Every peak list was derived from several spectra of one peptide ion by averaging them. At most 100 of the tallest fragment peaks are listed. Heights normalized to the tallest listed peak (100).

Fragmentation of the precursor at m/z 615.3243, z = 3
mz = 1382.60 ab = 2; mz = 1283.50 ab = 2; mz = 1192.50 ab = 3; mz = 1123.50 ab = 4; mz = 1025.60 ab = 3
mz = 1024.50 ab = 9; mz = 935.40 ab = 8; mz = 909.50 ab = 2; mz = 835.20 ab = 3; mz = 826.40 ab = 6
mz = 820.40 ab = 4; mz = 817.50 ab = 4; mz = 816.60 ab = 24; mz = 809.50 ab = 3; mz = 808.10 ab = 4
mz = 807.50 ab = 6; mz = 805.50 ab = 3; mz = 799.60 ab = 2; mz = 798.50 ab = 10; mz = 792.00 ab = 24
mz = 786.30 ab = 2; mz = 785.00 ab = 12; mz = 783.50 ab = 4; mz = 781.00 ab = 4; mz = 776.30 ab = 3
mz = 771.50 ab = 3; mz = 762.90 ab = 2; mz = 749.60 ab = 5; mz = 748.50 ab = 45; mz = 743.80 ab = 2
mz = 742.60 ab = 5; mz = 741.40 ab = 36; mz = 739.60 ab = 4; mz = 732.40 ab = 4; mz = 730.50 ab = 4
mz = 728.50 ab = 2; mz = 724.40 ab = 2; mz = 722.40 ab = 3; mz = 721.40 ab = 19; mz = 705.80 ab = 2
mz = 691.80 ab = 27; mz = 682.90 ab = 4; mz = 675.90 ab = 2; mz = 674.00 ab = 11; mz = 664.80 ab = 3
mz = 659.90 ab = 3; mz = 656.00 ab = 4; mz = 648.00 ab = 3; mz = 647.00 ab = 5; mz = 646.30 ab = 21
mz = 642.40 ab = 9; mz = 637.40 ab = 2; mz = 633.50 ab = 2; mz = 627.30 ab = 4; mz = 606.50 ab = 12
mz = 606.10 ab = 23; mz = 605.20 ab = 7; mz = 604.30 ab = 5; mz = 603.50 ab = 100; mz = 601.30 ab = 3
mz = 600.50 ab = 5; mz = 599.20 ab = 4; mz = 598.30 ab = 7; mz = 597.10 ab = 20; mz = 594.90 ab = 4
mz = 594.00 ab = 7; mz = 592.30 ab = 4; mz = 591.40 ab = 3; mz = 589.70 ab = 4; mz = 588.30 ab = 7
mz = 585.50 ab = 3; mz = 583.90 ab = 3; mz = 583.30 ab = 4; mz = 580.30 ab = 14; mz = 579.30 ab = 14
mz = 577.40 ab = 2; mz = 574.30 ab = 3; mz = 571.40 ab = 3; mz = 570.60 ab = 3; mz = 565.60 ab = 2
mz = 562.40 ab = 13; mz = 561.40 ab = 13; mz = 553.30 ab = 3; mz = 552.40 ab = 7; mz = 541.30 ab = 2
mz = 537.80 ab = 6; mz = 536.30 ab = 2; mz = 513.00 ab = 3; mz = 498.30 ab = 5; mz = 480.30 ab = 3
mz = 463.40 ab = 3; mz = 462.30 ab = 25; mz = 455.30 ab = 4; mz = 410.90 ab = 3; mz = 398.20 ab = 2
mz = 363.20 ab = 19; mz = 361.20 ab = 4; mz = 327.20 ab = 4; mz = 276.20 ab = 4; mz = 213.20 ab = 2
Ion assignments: 213.20 = b2 | 276.20 = y2 | 363.20 = y3 | 455.30 = b9++ | 462.30 = y4 | 463.40 = y4 isotope | 480.30 = b5-H2O | 498.30 = b5 | 552.40 = y10++ | 561.40 = y5 | 627.30 = b6 | 642.40 = b12++ | 674.00 = y12++ | 691.80 = b13++ | 721.40 = y6 | 722.40 = y6 isotope | 724.40 = b7-NH3 | 730.50 = y13++ | 741.40 = b7 or b14++ | 781.00 = y14++ | 785.00 = b15++ | 816.60 = y15++ | 820.40 = y7 | 909.50 = b9 | 935.40 = y8 | 1024.50 = b10 | 1025.60 = b10 isotope | 1382.60 = b13
Proposed peptide: VIATIENPADVC(+57.02)VVSTR
Assignment confidence: very high
Other contenders: none in contention
Theoretical neutral mass: 1842.9509 Da
Explained intensity: 34%
Bond coverage: 13 of 16
Protein: Small ribosomal subunit protein uS2A (rps001, Q9Y7L8)
Residues: 66-82
Protein's organism: Schizosaccharomyces pombe

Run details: The sample is from Schizosaccharomyces pombe. These are CID spectra. Fragment tolerance: 0.5 m/z.